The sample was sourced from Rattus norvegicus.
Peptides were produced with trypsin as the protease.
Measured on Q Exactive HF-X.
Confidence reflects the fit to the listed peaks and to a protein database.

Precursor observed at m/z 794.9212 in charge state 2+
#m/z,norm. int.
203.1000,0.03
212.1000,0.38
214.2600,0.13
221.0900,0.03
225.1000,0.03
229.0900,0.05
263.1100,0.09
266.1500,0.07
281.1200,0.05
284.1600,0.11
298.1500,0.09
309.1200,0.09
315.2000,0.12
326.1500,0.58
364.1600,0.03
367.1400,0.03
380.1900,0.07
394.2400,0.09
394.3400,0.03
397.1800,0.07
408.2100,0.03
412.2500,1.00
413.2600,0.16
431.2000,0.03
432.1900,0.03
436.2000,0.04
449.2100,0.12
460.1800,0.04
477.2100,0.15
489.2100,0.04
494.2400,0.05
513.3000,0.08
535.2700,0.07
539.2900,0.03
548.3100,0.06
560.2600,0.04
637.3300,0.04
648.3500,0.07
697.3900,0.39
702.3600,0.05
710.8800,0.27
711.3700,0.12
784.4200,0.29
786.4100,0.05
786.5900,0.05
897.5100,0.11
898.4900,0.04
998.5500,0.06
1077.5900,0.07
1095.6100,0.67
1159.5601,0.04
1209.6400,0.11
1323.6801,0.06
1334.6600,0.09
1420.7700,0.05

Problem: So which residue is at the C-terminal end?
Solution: K = lysine.

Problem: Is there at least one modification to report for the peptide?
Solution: No modification to report.

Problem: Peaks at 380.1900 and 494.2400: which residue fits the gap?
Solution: Gap 114.0500: asparagine (N), residue mass 114.0429.

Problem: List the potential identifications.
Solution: PAPNNPTLSPSTPPAK
Posterior probability: 99%

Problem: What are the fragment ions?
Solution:
266.1500: b3
315.2000: y3
380.1900: b4
397.1800: int. APNN
412.2500: y4
477.2100: b5-NH3
494.2400: b5
513.3000: y5
539.2900: y11-H2O++
548.3100: y11++
637.3300: int. PNNPTL
697.3900: y7
702.3600: y14-NH3++
710.8800: y14++
784.4200: y8
786.4100: precursor-NH3++
897.5100: y9
998.5500: y10
1077.5900: y11-H2O
1095.6100: y11
1159.5601: b12-H2O
1209.6400: y12
1323.6801: y13
1420.7700: y14

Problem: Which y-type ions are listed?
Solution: y3, y4, y5, y7, y8, y9, y10, y11, y12, y13 and y14.

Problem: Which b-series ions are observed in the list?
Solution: b3, b4 and b5.